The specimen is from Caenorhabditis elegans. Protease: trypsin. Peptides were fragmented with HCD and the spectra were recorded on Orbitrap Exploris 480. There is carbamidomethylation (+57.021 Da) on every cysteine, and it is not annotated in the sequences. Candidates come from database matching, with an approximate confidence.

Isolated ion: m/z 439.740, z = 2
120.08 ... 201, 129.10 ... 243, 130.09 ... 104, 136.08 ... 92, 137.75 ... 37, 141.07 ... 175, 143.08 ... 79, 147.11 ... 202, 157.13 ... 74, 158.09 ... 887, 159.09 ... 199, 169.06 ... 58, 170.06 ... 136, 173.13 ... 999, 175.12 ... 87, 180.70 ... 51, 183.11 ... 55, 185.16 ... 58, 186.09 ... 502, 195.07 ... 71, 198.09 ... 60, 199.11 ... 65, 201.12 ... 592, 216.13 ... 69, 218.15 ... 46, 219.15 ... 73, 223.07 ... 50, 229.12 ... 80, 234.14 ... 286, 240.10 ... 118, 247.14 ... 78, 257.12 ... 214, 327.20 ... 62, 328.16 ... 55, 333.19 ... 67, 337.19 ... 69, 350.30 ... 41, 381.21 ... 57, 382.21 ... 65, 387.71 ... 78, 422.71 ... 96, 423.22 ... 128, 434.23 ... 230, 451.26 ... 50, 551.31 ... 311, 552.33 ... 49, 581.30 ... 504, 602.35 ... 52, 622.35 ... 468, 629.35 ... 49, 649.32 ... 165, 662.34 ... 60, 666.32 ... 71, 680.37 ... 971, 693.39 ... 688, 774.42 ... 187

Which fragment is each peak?
158.09 [a_2], 693.39 [y_7], 186.09 [b_2], 622.35 [y_6], 551.31 [y_5], 234.14 [y_2], 129.10 [y_1-18], 257.12 [b_3], 147.11 [y_1], 120.08 [F immonium], 240.10 [b_3-17], 130.09 [y_1-17], 216.13 [y_2-18], 327.20 [internal AAAI], 169.06 [b_2-17], 381.21 [y_3], 328.16 [b_4]

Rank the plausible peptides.
1. NAAAIGFSK: 99%

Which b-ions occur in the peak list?
b2, b3 and b4.

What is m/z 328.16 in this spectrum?
The peak at m/z 328.16 comes from b_4, that is, the first 4 residues (NAAA), charge 1+.

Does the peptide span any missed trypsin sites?
None.